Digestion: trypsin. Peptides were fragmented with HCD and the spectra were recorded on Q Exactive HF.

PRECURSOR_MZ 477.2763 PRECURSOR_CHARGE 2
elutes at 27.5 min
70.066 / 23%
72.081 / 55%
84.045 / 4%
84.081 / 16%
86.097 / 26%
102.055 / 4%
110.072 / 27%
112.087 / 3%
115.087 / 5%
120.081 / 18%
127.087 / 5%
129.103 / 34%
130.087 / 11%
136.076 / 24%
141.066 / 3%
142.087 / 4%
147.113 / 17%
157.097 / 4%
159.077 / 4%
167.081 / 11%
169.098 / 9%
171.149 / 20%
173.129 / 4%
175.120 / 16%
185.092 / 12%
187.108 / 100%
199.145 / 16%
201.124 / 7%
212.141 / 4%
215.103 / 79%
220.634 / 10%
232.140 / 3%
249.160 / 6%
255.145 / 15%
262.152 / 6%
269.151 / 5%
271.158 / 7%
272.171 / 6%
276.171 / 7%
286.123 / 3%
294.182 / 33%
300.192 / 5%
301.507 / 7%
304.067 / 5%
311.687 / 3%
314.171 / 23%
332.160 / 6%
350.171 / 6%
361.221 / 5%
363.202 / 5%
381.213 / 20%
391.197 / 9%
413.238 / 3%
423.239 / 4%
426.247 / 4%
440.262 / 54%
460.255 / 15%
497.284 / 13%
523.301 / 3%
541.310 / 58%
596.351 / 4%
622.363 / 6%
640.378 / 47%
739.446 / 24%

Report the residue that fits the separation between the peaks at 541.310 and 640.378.
Gap: 99.068 | Match: valine (V) | Residue mass: 99.068

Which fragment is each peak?
  175.120 y1
  272.171 y2
  440.262 y4
  220.634 y4++
  541.310 y5
  271.158 y5++
  640.378 y6
  739.446 y7
  215.103 b2
  314.171 b3
  413.238 b4
  255.145 y2-NH3
  423.239 y4-NH3
  523.301 y5-H2O
  262.152 y5-H2O++
  622.363 y6-H2O
  311.687 y6-H2O++
  361.221 y7-H2O++
  187.108 a2
  169.098 internal PA
  171.149 internal VV-CO
  173.129 internal VT-CO
  199.145 internal VV
  201.124 internal VT
  300.192 internal VVT
  70.066 immonium P
  72.081 immonium V
  112.087 immonium R-NH3

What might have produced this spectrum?
DVVVTPAPR 0.99

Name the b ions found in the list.
b2, b3 and b4.

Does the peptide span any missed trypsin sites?
Missed cleavages: none.